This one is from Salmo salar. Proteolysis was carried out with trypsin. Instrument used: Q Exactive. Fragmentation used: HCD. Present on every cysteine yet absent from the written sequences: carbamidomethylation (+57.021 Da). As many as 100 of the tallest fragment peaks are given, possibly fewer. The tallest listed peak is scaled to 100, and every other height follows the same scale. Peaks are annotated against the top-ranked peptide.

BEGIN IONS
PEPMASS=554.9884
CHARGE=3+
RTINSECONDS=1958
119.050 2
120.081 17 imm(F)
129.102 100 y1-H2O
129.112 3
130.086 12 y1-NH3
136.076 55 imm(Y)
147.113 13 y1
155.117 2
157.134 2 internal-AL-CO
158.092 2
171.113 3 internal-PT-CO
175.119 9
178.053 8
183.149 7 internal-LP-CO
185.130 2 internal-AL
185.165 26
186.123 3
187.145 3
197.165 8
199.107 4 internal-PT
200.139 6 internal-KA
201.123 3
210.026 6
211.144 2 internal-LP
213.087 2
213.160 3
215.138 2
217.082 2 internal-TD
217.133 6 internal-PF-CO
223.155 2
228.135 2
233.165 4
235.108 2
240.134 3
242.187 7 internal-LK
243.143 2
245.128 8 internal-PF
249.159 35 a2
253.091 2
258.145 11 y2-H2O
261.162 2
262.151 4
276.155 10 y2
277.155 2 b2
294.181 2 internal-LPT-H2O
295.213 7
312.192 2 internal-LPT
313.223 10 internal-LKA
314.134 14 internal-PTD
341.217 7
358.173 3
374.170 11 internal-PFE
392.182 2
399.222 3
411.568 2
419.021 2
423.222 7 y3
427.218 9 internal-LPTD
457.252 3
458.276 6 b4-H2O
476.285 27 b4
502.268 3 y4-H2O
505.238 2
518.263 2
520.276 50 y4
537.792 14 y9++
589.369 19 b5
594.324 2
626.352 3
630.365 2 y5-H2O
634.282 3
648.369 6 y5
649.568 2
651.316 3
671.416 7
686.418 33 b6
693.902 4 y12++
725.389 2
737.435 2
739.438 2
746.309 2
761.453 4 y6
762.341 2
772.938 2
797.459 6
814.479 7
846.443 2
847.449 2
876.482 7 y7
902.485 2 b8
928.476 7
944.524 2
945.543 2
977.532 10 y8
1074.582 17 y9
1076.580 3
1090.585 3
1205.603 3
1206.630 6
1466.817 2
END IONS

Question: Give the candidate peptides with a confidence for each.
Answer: YLKALPTDLKPFEK [secure, 99%]

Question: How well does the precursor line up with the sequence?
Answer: The error is +2.5 ppm, given a calculated m/z of 554.9870.

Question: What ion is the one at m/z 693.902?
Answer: m/z 693.902 is due to y12++, that is, the last 12 residues (KALPTDLKPFEK), charge 2+.